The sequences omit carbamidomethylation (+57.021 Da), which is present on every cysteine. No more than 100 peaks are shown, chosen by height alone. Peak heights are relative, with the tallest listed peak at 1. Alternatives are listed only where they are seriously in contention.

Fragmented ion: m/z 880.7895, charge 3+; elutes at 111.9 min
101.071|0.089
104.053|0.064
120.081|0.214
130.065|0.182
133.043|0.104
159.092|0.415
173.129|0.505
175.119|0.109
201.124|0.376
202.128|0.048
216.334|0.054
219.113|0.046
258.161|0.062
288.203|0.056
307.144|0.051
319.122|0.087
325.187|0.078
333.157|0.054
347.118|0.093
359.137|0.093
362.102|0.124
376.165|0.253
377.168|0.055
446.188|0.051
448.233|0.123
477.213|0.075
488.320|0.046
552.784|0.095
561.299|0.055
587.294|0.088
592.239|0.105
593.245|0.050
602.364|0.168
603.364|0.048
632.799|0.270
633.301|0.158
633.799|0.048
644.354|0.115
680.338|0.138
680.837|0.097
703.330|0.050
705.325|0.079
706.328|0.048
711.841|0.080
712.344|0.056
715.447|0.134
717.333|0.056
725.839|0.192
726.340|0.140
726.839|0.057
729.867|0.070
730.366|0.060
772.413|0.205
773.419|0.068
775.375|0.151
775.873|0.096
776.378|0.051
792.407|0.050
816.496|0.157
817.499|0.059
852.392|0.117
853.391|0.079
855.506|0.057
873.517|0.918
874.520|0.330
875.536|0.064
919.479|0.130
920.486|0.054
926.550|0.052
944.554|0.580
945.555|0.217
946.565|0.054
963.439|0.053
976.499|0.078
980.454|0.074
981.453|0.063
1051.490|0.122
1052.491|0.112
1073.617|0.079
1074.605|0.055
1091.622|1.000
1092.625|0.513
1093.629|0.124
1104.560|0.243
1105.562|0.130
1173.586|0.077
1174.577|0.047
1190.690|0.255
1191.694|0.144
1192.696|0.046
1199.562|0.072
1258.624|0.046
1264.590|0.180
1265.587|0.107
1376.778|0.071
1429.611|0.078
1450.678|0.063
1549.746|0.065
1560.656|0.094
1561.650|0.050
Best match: SGFRPVQFGQCWVFAGTLNTVLR, high
Calculated monoisotopic mass: 2639.3431 Da
Mass error: +1.4 ppm
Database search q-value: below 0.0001
From protein: Protein-glutamine gamma-glutamyltransferase E (Tgm3, Q08189)
Location: 263-285
Taxon: Mus musculus
Order taken from the database: S1-R4, P5-V6, T20-V21
Matched peaks: [(175.119, "y1"), (288.203, "y2"), (488.320, "y4"), (602.364, "y5"), (715.447, "y6"), (816.496, "y7"), (873.517, "y8"), (944.554, "y9"), (1091.622, "y10"), (1190.690, "y11"), (1376.778, "y12"), (448.233, "b4"), (644.354, "b6"), (772.413, "b7"), (919.479, "b8"), (976.499, "b9"), (1104.560, "b10"), (552.784, "b10²⁺"), (1264.590, "b11"), (632.799, "b11²⁺"), (1450.678, "b12"), (725.839, "b12²⁺"), (1549.746, "b13"), (775.375, "b13²⁺"), (855.506, "y8-H2O"), (926.550, "y9-H2O"), (1073.617, "y10-H2O"), (1074.605, "y10-NH3"), (717.333, "b12-NH3²⁺"), (173.129, "internal TV-CO"), (201.124, "internal TV"), (219.113, "internal FA"), (319.122, "internal CW-CO"), (325.187, "internal PVQ"), (333.157, "internal QFG"), (347.118, "internal CW"), (446.188, "internal CWV"), (101.071, "Q immonium"), (120.081, "F immonium"), (133.043, "C(cam) immonium"), (159.092, "W immonium"), (202.128, "internal TV 13C"), (603.364, "y5 13C"), (633.301, "b11²⁺ 13C"), (633.799, "b11²⁺ 13C2"), (726.340, "b12²⁺ 13C"), (726.839, "b12²⁺ 13C2"), (773.419, "b7 13C"), (775.873, "b13²⁺ 13C"), (776.378, "b13²⁺ 13C2"), (817.499, "y7 13C"), (874.520, "y8 13C"), (920.486, "b8 13C"), (945.555, "y9 13C"), (946.565, "y9 13C2"), (1092.625, "y10 13C"), (1093.629, "y10 13C2"), (1105.562, "b10 13C"), (1191.694, "y11 13C"), (1192.696, "y11 13C2"), (1265.587, "b11 13C")]

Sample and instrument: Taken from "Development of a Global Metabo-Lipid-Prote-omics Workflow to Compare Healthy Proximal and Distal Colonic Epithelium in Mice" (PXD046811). organism=Mus musculus. The peptides come from proteins digested with trypsin. Mass spectrometer Q Exactive HF-X, fragmentation HCD.